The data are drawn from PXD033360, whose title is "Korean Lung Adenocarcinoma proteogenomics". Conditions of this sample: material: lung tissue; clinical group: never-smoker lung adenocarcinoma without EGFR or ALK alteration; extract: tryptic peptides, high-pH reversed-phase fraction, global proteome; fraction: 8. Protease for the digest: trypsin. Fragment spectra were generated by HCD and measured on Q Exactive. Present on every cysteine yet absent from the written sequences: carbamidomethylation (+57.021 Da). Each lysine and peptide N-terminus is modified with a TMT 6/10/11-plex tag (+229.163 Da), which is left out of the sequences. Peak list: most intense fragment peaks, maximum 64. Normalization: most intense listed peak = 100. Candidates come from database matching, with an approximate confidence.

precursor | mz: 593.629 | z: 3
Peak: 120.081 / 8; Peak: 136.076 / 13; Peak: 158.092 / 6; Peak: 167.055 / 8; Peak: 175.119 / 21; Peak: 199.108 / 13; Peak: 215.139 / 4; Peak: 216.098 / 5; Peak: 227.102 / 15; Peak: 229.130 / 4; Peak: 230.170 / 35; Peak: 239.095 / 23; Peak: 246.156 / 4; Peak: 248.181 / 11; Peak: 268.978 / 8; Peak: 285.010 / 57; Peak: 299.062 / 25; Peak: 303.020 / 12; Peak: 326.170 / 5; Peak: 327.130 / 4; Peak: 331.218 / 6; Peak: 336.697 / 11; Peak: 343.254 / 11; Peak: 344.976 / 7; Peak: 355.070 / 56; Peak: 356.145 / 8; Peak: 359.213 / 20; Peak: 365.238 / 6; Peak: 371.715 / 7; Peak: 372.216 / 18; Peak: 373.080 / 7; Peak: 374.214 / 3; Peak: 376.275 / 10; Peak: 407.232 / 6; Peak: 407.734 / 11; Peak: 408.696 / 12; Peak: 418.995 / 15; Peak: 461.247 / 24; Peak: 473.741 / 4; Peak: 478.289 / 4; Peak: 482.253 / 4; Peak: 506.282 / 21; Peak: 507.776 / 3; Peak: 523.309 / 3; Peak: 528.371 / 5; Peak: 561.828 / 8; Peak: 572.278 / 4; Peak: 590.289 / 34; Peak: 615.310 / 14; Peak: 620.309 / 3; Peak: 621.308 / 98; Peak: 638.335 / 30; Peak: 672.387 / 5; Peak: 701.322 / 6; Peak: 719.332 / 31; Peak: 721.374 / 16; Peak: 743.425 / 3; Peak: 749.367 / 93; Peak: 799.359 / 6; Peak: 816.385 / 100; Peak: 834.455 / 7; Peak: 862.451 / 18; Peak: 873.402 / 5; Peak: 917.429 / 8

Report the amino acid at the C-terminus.
Arginine [R].

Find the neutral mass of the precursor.
It is 1777.865 Da, since (m/z − 1.00728) × 3 gives that value.

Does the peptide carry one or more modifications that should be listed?
The answer is no.

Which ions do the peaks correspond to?
175.119 [y1 +R], 246.156 [y2 +A], 374.214 [y3 +Q], 461.247 [y4 +S], 590.289 [y5 +E], 719.332 [y6 +E], 816.385 [y7 +P], 408.696 [y7++], 917.429 [y8 +T], 359.213 [b1 +E], 506.282 [b2 +F], 621.308 [b3 +D], 749.367 [b4 +Q], 862.451 [b5 +L], 158.092 [y1-NH3], 229.130 [y2-NH3], 572.278 [y5-H2O], 701.322 [y6-H2O], 799.359 [y7-NH3], 331.218 [a1], 478.289 [a2], 721.374 [a4], 834.455 [a5], 199.108 [int(TP)], 215.139 [int(LT)], 216.098 [int(SQ)], 227.102 [int(PE)], 356.145 [int(PEE)], 120.081 [imm(F)], 230.170 [tag ion]

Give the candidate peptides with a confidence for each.
EFDQLTPEESQAR
How sure: 0.99
Alternatives: -